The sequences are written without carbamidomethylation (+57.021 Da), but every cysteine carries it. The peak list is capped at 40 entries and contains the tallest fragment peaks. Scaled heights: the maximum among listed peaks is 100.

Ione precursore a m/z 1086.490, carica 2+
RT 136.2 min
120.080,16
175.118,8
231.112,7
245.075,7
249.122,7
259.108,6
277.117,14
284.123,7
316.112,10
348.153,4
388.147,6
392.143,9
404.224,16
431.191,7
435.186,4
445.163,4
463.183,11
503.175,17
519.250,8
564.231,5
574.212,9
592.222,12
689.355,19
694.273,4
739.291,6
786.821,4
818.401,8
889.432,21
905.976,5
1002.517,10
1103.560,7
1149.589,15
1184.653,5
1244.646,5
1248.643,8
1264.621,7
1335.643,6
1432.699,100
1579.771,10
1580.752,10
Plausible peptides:
* EFEDAFPADFIAEGIDQTR with an M+1 precursor [0.90]
Explained intensity: 85%
From protein: Isoleucine--tRNA ligase, cytoplasmic (IARS1, P41252)
Species: Homo sapiens
Order not fixed by the main ion series: E1-F2, E3-A5, G14-I15, Q17-T18
Matched peaks: immonium F 120.080, y1 175.118, internal ED 245.075, a2 249.122, b2-18 259.108, b2 277.117, internal PAD 284.123, internal EDA 316.112, b3-18 388.147, internal FED 392.143, y3 404.224, internal DAFP 431.191, internal FEDA 463.183, b4-18 503.175, y4 519.250, a5 564.231, b5-18 574.212, b5 592.222, y6 689.355, b6 739.291, y7 818.401, y8 889.432, y9 1002.517, y10 1149.589, y11 1264.621, y12 1335.643, y13 1432.699, y14 1579.771

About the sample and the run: The sample derives from Homo sapiens. The peptides come from proteins digested with trypsin. Which fragmentation method? HCD.